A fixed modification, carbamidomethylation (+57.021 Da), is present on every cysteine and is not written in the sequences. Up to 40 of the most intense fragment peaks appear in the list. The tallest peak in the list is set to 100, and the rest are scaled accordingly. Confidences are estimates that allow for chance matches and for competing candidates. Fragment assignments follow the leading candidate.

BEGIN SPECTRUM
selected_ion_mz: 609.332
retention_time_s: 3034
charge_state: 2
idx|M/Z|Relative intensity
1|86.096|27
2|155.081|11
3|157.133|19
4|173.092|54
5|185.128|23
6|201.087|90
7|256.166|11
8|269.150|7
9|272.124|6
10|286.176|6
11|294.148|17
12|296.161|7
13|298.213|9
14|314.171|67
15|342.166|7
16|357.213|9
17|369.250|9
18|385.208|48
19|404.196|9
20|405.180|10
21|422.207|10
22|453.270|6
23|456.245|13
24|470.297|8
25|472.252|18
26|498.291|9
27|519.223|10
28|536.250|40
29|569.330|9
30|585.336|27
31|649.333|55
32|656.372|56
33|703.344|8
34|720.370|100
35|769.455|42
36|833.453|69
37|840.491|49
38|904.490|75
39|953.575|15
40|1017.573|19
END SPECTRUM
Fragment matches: {"y2 +M[Oxidation]K": 294.148, "y3 +Q": 422.207, "y4 +N": 536.250, "y5 +L": 649.333, "y6 +A": 720.370, "y7 +L": 833.453, "y8 +A": 904.490, "y9 +I": 1017.573, "b2 +AE": 201.087, "b3 +I": 314.171, "b4 +A": 385.208, "b5 +L": 498.291, "b6 +A": 569.330, "y3-H2O": 404.196, "y3-NH3": 405.180, "y4-CH4SO": 472.252, "y4-NH3": 519.223, "y5-CH4SO": 585.336, "y6-CH4SO": 656.372, "y6-NH3": 703.344, "y7-CH4SO": 769.455, "y8-CH4SO": 840.491, "y9-CH4SO": 953.575, "b3-H2O": 296.161, "a2": 173.092, "a3": 286.176, "a4": 357.213, "a5": 470.297, "internal IA-CO": 157.133, "internal IA": 185.128, "internal ALA": 256.166, "internal IAL": 298.213, "internal IALA": 369.250, "imm. L/I": 86.096}
Rank 1: AEIALALNQM[Oxidation]K, probability 0.99
Modified residues: oxidation on M10
Chemical formula: C52H92N14O17S
Monoisotopic mass: 1216.6486 Da
Matched intensity: 95%
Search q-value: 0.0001
Protein: ATP synthase subunit b', chloroplastic (KIW84_020201, A0A9D5B718)
Location: 199-209
Order taken from the database: A1-E2, M10-K11

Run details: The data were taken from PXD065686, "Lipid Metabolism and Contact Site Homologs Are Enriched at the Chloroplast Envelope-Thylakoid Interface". Species: Lathyrus oleraceus. Sample conditions: material: chloroplast membrane fraction; extract: sucrose gradient membrane fraction, in-gel tryptic digest. The digestion used trypsin. The peptides were measured on Orbitrap Eclipse.